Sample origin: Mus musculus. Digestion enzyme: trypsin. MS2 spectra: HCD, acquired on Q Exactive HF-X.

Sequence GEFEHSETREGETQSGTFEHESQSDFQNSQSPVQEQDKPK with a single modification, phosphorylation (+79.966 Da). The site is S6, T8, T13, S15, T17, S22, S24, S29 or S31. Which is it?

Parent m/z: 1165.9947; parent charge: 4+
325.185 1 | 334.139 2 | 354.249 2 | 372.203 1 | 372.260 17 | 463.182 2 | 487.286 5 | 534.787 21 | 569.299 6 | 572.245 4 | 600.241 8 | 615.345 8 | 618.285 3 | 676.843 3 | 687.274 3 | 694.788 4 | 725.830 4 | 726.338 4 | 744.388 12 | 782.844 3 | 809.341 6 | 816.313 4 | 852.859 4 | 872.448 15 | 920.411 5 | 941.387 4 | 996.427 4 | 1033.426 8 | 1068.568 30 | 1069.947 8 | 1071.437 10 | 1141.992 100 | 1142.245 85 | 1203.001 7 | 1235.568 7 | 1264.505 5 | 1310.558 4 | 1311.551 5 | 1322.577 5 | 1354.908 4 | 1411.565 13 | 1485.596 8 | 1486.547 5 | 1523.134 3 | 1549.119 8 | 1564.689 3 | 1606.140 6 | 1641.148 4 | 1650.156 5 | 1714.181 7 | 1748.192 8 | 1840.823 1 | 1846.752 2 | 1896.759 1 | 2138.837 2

The observation of y10++ at 618.285 and y10 at 1235.568 is consistent with S31 and inconsistent with S29. The assignment to S31 agrees with y10 at 1235.568, b25++ at 1411.565 and b27++ at 1549.119, while the assignment to S24 does not. The signal assigned to y10 at 1235.568, b25++ at 1411.565 and b27++ at 1549.119 is compatible with S31 and not with S22. The modification lies on S31, hence GEFEHSETREGETQSGTFEHESQSDFQNSQS[+79.9663]PVQEQDKPK.

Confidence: near certain
Matched peaks:
* 372.26 = y3
* 487.29 = y4
* 615.35 = y5
* 744.39 = y6
* 872.45 = y7
* 1068.57 = y9
* 534.79 = y9++
* 1235.57 = y10
* 618.29 = y10++
* 725.83 = y12++
* 1564.69 = y13
* 782.84 = y13++
* 920.41 = y15++
* 334.14 = b3
* 463.18 = b4
* 600.24 = b5
* 687.27 = b6
* 816.31 = b7
* 694.79 = b12++
* 809.34 = b14++
* 852.86 = b15++
* 1069.95 = b19++
* 1203.00 = b21++
* 1310.56 = b23++
* 1411.57 = b25++
* 941.39 = b25+++
* 1549.12 = b27++
* 1606.14 = b28++
* 354.25 = y3-H2O
* 569.30 = y10-H3PO4++
* 676.84 = y12-H3PO4++
* 996.43 = b18-H2O++
* 1641.15 = b29-NH3++
* 1748.19 = b31-H3PO4++
* 572.25 = a5
* 325.19 = int PVQ